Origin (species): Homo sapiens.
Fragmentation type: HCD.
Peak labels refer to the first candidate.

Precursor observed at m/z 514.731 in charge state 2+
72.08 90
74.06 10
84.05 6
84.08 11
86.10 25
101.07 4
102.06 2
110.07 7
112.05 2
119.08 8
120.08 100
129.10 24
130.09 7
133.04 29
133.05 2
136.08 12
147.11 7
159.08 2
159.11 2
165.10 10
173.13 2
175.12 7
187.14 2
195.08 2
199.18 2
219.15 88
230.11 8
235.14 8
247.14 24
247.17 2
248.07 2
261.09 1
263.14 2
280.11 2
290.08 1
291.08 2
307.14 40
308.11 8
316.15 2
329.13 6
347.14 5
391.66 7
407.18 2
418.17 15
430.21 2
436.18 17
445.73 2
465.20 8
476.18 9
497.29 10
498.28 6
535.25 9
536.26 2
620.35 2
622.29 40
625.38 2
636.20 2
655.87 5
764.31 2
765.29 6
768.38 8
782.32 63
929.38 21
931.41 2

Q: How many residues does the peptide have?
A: 8 amino acid residues.

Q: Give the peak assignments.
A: 147.11 y1 +K, 307.14 y2 +C(cam), 436.18 y3 +E, 535.25 y4 +V, 622.29 y5 +S, 782.32 y6 +C(cam), 391.66 y6^2, 929.38 y7 +F, 465.20 y7^2, 247.14 b2 +VF, 407.18 b3 +C(cam), 129.10 y1-18, 130.09 y1-17, 418.17 y3-18, 764.31 y6-18, 765.29 y6-17, 219.15 a2, 248.07 int. C(cam)S, 280.11 int. FC(cam)-28, 290.08 int. EC(cam), 308.11 int. FC(cam), 316.15 int. SVE, 329.13 int. C(cam)SV-18, 347.14 int. C(cam)SV, 476.18 int. C(cam)SVE, 72.08 V immonium, 84.05 E-18 immonium, 84.08 K-17 immonium, 102.06 E immonium, 120.08 F immonium, 133.04 C(cam) immonium

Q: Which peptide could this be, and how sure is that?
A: VFC(cam)SVEC(cam)K (99%)

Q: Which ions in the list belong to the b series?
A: b2 and b3.

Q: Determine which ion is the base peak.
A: The ion F immonium gives the peak at m/z 120.08; it corresponds to the immonium ion of phenylalanine.

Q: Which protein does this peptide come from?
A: Testin (TES, Q9UGI8), residues 410 to 417.